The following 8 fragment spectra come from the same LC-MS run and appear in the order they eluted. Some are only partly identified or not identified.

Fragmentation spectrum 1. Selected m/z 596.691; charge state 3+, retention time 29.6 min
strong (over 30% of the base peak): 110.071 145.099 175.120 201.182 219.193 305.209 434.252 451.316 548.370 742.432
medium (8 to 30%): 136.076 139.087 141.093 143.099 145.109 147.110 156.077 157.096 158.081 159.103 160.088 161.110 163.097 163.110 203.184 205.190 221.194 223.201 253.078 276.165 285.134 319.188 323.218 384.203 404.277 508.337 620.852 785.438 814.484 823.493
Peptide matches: {"(+304.21)-EMGWK(+304.21)PK(+304.21)": 0.90}
Monoisotopic mass: 1787.0532 Da; Matched intensity: 14%; Stretches of unproven order: M2-K5
Identified fragments: 451.316 -> y1 | 548.370 -> y2 | 434.252 -> b1 | 620.852 -> b5++

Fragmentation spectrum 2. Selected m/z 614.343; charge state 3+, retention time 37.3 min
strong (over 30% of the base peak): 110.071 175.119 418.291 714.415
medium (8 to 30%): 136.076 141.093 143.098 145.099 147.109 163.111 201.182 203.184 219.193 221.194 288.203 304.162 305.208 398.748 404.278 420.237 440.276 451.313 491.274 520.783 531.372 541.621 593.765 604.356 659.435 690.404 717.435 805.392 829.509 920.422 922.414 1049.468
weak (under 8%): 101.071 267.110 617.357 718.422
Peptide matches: {"(+304.21)-DAILDGTHPVTLER": 0.99}
Monoisotopic mass: 1839.9997 Da; Matched intensity: 40%; Stretches of unproven order: D5-H8, V10-L12
Identified fragments: 175.119 -> y1 | 304.162 -> y2 | 617.357 -> y5 | 714.415 -> y6 | 420.237 -> b1 | 491.274 -> b2 | 604.356 -> b3 | 717.435 -> b4 | 110.071 -> imm H | 305.208 -> intact tag

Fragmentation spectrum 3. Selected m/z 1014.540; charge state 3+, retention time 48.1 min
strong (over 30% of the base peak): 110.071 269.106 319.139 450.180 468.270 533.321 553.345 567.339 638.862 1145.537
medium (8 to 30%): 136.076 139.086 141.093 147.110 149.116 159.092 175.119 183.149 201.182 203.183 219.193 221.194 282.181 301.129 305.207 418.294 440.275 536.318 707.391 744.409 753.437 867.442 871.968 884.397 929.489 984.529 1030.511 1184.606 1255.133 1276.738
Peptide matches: {"(+304.21)-LDYRPVIDHTLDDAEC(+57.02)ATVPPAIR": 0.90}
Monoisotopic mass: 3040.5595 Da; Matched intensity: 43%; Stretches of unproven order: Y3-D8, T10-D12, A14-E15, C16-V19, P20-I23
Identified fragments: 175.119 -> y1 | 553.345 -> y5 | 984.529 -> y9 | 1184.606 -> y11 | 1255.133 -> y22++ | 418.294 -> b1 | 533.321 -> b2 | 1276.738 -> b8 | 638.862 -> b8++ | 707.391 -> b9++ | 871.968 -> b12++ | 929.489 -> b13++ | 536.318 -> y5-NH3 | 282.181 -> int PAI | 110.071 -> imm H | 136.076 -> imm Y

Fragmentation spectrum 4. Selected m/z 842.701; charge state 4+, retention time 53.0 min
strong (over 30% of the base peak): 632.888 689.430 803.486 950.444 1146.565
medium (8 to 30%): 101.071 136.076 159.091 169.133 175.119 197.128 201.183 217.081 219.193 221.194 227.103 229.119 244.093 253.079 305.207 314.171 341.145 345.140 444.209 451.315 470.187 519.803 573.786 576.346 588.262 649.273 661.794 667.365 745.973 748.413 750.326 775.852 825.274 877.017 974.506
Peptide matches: {"(+304.21)-K(+304.21)EGDLILLDFPENEPVSLTSEEER": 0.99}
Monoisotopic mass: 3366.7656 Da; Matched intensity: 64%; Stretches of unproven order: K1-D4, P11-E14, P15-V16, S17-L18, S20-E23
Identified fragments: 175.119 -> y1 | 649.273 -> y5 | 750.326 -> y6 | 950.444 -> y8 | 1146.565 -> y10 | 573.786 -> y10++ | 519.803 -> b4++ | 576.346 -> b5++ | 632.888 -> b6++ | 689.430 -> b7++ | 745.973 -> b8++ | 803.486 -> b9++ | 877.017 -> b10++ | 169.133 -> int PV-CO | 197.128 -> int PV | 217.081 -> int SE | 227.103 -> int PE | 229.119 -> int DL | 244.093 -> int EN | 341.145 -> int PEN | 470.187 -> int PENE

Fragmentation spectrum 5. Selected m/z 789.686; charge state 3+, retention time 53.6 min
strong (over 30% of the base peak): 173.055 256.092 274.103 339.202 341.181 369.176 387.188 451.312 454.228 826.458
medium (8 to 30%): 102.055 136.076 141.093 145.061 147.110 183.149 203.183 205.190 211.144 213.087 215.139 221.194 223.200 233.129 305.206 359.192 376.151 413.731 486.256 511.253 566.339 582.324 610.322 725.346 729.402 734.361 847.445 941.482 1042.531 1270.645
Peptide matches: {"(+304.21)-NAEDLAEMTDMLDEM(+15.99)YR": 0.25, "(+304.21)-NAEDLAEMTDM(+15.99)LDEMYR": 0.15, "(+304.21)-NAEDLAEM(+15.99)TDMLDEMYR": 0.15}
Identified fragments (best match): 734.361 -> b4 | 847.445 -> b5 | 102.055 -> imm E | 136.076 -> imm Y

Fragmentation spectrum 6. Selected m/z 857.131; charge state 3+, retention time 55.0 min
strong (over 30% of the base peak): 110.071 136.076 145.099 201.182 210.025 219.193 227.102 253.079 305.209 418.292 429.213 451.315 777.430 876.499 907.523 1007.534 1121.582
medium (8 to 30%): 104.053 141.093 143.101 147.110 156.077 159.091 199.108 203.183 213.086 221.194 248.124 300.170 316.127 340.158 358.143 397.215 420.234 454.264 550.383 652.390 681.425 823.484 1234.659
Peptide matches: {"(+304.21)-LTEEVMNISNNIPEMVK(+304.21)": 0.99}
Monoisotopic mass: 2568.3753 Da; Matched intensity: 43%; Stretches of unproven order: T2-E4, S9-I12, P13-E14
Identified fragments: 451.315 -> y1 | 550.383 -> y2 | 681.425 -> y3 | 907.523 -> y5 | 454.264 -> y5++ | 418.292 -> b1 | 777.430 -> b4 | 876.499 -> b5 | 1007.534 -> b6 | 1121.582 -> b7 | 1234.659 -> b8 | 316.127 -> int SNN | 358.143 -> int PEM | 104.053 -> imm M

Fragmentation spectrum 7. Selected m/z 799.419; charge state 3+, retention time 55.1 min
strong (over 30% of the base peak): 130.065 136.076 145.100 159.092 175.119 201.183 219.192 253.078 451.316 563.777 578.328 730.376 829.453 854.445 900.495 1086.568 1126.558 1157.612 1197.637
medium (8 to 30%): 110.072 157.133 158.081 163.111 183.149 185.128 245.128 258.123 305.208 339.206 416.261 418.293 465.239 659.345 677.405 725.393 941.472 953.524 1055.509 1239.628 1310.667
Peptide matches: {"(+304.21)-C(+57.02)IFESNAIAWAVANEQLR": 0.99}
Monoisotopic mass: 2395.2261 Da; Matched intensity: 57%; Stretches of unproven order: N14-E15, Q16-L17
Identified fragments: 175.119 -> y1 | 416.261 -> y3 | 659.345 -> y5 | 730.376 -> y6 | 829.453 -> y7 | 900.495 -> y8 | 1086.568 -> y9 | 1157.612 -> y10 | 465.239 -> b1 | 578.328 -> b2 | 725.393 -> b3 | 854.445 -> b4 | 941.472 -> b5 | 1055.509 -> b6 | 1126.558 -> b7 | 1239.628 -> b8 | 1310.667 -> b9 | 157.133 -> int AI-CO | 185.128 -> int AI | 258.123 -> int AW | 159.092 -> imm W

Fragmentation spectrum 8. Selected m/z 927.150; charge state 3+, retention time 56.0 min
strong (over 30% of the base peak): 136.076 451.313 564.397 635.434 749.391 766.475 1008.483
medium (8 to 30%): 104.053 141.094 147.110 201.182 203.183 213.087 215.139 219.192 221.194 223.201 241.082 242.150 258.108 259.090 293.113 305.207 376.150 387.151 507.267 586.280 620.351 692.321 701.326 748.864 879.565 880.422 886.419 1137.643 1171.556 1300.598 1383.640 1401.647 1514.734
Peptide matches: {"(+304.21)-SDLEMQYETLQEELMALK(+304.21)": 0.99}
Monoisotopic mass: 2778.4281 Da; Matched intensity: 76%; Stretches of unproven order: S1-D2
Identified fragments: 451.313 -> y1 | 564.397 -> y2 | 635.434 -> y3 | 766.475 -> y4 | 879.565 -> y5 | 1137.643 -> y7 | 507.267 -> b2 | 620.351 -> b3 | 749.391 -> b4 | 880.422 -> b5 | 1008.483 -> b6 | 1171.556 -> b7 | 1300.598 -> b8 | 1401.647 -> b9 | 1514.734 -> b10 | 1383.640 -> b9-H2O | 215.139 -> int TL | 241.082 -> int EE-H2O | 242.150 -> int LQ | 258.108 -> int QE | 259.090 -> int EE | 293.113 -> int YE | 387.151 -> int QEE | 104.053 -> imm M | 136.076 -> imm Y

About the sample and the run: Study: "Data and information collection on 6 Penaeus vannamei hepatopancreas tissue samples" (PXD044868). The analysed material came from Penaeus vannamei. Protease used: trypsin. Spectra from Q Exactive HF.